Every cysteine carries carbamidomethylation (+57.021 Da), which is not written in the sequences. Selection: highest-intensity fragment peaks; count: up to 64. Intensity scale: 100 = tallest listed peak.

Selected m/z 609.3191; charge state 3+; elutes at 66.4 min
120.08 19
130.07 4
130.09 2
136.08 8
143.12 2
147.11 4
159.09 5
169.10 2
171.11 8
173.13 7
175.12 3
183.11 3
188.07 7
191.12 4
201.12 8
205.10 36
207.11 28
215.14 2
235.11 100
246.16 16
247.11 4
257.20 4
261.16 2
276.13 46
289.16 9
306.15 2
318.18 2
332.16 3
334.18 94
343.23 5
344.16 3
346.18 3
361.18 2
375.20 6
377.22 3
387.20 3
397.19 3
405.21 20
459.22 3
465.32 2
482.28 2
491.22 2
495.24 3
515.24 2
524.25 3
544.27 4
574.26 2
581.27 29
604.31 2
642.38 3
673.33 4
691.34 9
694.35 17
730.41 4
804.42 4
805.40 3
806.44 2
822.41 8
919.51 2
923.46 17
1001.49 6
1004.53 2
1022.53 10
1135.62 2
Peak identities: 334.18 = int. LGY, 581.27 = y5, 120.08 = immonium F, 694.35 = y6, 923.46 = y8, 246.16 = y2, 1022.53 = y9, 691.34 = b7, 136.08 = immonium Y, 822.41 = y7, 201.12 = b2, 173.13 = a2, 544.27 = b6, 673.33 = b7-H2O, 804.42 = b8, 524.25 = y4, 175.12 = y1, 183.11 = b2-H2O, 344.16 = y3-NH3, 1135.62 = y10, 361.18 = y3
Proposed sequence: VTSGAQFIVTQLGYDAR
ID confidence: secure
Modified residues: none
Formula: C81H128N22O26
Precursor error: -0.8 ppm
Cleavages seen: 12 of 16
Order not fixed by the main ion series: V1-T2, S3-Q6

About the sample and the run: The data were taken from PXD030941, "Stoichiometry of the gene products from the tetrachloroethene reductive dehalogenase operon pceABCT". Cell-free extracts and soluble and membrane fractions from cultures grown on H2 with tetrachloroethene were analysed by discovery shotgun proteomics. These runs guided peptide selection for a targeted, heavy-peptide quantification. The digestion used trypsin. Data acquired on Orbitrap Exploris 480.